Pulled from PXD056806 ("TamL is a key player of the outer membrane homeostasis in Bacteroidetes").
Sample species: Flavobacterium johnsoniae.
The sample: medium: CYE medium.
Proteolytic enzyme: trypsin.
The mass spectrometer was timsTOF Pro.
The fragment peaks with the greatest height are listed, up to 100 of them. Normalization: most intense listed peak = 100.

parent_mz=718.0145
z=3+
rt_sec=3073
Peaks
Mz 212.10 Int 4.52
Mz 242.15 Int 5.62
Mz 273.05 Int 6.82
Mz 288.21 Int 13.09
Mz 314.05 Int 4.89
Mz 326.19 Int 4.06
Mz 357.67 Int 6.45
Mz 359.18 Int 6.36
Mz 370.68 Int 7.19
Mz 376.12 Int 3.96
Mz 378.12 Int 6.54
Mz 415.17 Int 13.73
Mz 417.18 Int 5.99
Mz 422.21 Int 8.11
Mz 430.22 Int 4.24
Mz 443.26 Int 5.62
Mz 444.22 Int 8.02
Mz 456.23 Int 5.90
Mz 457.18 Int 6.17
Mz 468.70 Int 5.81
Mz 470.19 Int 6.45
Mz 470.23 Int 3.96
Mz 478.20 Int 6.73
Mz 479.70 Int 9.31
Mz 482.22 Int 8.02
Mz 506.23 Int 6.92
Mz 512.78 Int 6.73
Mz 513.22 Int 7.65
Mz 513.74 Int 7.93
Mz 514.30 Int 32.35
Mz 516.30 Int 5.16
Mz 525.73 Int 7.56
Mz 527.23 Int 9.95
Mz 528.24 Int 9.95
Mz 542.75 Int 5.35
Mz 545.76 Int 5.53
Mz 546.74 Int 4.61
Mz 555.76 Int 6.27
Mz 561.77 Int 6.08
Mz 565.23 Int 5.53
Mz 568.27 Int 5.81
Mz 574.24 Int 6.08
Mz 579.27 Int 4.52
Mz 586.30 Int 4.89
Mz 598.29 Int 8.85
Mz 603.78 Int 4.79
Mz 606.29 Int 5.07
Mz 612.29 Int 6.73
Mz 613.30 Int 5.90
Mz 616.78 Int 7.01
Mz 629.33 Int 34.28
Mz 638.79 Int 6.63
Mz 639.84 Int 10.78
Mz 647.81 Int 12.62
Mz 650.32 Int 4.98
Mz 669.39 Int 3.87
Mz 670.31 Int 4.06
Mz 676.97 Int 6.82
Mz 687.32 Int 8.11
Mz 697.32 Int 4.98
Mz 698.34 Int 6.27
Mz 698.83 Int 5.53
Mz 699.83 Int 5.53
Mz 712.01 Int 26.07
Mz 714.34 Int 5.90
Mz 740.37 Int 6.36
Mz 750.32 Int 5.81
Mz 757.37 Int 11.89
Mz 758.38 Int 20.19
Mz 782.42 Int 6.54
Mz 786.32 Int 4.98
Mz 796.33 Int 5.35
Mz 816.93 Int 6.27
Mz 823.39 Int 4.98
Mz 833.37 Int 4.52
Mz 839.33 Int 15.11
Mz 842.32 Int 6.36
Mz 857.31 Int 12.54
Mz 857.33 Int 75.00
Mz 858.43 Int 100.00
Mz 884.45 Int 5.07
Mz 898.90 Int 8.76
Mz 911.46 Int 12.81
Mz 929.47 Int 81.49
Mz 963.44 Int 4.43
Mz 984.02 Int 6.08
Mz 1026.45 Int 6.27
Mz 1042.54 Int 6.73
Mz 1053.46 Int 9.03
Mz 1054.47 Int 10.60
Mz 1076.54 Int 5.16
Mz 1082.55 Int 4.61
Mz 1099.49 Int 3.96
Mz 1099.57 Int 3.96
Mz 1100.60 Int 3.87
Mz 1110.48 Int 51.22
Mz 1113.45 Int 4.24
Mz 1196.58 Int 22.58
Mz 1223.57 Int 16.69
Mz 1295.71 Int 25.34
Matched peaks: 288.21 is y2 +LR, 514.30 is y4 +PE, 629.33 is y5 +D, 757.37 is y6 +Q, 858.43 is y7 +T, 929.47 is y8 +A, 1042.54 is y9 +I, 1099.57 is y10 +G, 1295.71 is y12 +PV, 482.22 is b4, 697.32 is b6 +NT, 857.33 is b7 +C(+57.02), 1053.46 is b9 +PV, 527.23 is b9++, 1110.48 is b10 +G, 1223.57 is b11 +I, 612.29 is b11++, 647.81 is b12++ +A, 740.37 is y6-NH3, 370.68 is y6-NH3++, 911.46 is y8-H2O, 456.23 is y8-H2O++, 512.78 is y9-H2O++, 1082.55 is y10-NH3, 639.84 is y12-NH3++, 839.33 is b7-H2O, 468.70 is b8-H2O++, 546.74 is b10-H2O++, 603.78 is b11-NH3++, 638.79 is b12-H2O++, 712.01 is p-H2O+++, 242.15 is internal GIA, 376.12 is internal NTC(+57.02), 1054.47 is b9 13C
Peptide call: AC(+57.02)HLNTC(+57.02)PVGIATQDPELR
How sure: 99%
PTMs: carbamidomethylation on C2 and carbamidomethylation on C7
Theoretical neutral mass: 2151.0201 Da
Precursor error: +0.7 ppm
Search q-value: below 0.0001
Order not fixed by the main ion series: A1-L4, N5-T6, P8-V9, P16-E17, L18-R19